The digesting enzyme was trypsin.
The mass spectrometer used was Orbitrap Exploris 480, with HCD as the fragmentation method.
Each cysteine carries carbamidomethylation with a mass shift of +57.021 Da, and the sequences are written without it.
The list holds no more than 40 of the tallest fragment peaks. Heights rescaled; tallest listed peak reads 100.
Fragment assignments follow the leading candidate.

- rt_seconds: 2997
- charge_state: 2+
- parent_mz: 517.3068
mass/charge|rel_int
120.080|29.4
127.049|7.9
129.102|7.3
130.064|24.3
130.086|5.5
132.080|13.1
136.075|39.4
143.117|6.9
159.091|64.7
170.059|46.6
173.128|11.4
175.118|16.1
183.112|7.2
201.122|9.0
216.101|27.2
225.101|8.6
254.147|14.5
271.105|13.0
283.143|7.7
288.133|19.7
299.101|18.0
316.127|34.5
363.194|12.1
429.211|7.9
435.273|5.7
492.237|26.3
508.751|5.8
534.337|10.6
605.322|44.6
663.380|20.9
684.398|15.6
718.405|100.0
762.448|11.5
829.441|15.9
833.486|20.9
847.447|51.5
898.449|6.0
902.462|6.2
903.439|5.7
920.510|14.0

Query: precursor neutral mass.
It is 1032.599 Da, since (m/z − 1.00728) × 2 gives that value.

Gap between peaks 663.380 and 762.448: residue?
The residue mass of valine (V) is 99.068, which matches the gap of 99.068.

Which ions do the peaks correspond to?
y1 +R = 175.118; y3 +FL = 435.273; y4 +V = 534.337; y5 +E = 663.380; y6 +V = 762.448; y7 +A = 833.486; y8 +S = 920.510; b2 +LS = 201.122; b2-H2O = 183.112; b3-H2O = 254.147; a2 = 173.128; F immonium = 120.080

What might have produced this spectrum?
LSAVEVFLR (very strong)

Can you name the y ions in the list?
y1, y3, y4, y5, y6, y7 and y8.

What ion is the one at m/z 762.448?
The peak at m/z 762.448 is the ion y6, which here means the last 6 residues (VEVFLR), charge 1+.

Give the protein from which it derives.
BTAF (TBP-associated factor) homolog (btf-1, G5EF07), residues 995 to 1003.

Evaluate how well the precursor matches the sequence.
theoretical_mz=517.3057; error=+2.2 ppm.